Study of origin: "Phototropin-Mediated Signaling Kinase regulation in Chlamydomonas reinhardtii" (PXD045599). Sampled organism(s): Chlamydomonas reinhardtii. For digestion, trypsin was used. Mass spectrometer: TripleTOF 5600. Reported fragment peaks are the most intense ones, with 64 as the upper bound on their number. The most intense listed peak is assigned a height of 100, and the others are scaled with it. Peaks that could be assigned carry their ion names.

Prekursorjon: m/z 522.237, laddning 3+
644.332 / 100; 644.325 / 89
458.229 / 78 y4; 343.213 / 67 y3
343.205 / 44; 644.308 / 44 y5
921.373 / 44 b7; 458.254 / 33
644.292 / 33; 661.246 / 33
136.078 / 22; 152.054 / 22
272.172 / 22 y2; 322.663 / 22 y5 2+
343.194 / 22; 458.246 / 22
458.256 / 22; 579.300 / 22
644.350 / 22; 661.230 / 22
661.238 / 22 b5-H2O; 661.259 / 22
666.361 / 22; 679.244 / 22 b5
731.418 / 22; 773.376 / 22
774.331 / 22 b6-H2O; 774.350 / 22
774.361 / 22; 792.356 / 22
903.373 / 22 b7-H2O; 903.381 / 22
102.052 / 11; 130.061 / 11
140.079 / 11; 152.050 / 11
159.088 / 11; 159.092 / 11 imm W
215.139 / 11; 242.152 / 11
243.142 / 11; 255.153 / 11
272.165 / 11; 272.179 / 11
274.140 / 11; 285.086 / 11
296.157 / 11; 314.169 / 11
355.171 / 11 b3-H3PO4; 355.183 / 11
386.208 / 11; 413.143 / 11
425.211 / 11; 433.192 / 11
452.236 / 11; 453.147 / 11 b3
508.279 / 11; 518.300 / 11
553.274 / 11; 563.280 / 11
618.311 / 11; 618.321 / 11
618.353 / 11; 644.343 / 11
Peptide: ERS(ph)PELEWDAPR
ID confidence: firm, 99%
Mods: phosphorylation on S3
Elemental formula: C64H98N19O25P
Bond coverage: 6 of 11
Taxon: Chlamydomonas reinhardtii
Precursor neutral mass: 1563.689 Da
Residues whose order the peaks leave open: E1-S3, P4-E5, L6-E7, P11-R12